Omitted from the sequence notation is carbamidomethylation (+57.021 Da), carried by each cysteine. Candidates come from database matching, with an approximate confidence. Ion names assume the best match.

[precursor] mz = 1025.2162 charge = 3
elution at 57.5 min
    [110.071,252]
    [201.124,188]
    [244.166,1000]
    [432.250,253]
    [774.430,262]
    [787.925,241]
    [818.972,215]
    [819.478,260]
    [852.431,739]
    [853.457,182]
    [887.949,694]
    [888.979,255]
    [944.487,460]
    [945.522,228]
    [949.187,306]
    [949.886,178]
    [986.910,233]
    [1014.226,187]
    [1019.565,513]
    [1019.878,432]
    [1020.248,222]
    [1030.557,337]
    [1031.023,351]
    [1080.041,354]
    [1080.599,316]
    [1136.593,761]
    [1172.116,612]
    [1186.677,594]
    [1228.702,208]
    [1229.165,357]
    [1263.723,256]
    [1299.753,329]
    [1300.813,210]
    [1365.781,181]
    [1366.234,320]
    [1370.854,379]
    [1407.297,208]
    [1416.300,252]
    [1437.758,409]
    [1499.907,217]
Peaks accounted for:
244.166,y(2)
432.250,y(4)
1186.677,y(12)
1299.753,y(13)
949.187,y(28)+++
1136.593,b(11)
1437.758,b(14)
852.431,b(16)++
887.949,b(17)++
944.487,b(18)++
1080.041,b(21)++
1172.116,b(23)++
1366.234,y(27)-NH3++
201.124,a(2)
110.071,Imm-H
Interpretation: DLPVALREGANPGFHEAIGDVLALSVSTPK
Conf.: fairly confident
Molecular formula: C137H221N37O43
Precursor mass error: +0.8 ppm
Cleavages seen: 10 of 29
Protein: Angiotensin-converting enzyme (ACE, P12821)
Organism: Homo sapiens
Precursor neutral mass: 3072.627 Da
Residues whose order the peaks leave open: D1-L2, P3-N11, P12-F14, H15-E16, G19-V21, L22-A23, L24-V26, S27-T28, P29-K30

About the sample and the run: Sample from Homo sapiens. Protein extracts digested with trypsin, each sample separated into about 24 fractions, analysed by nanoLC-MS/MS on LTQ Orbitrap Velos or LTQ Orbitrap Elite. Proteins were digested with trypsin. The data were collected using HCD fragmentation.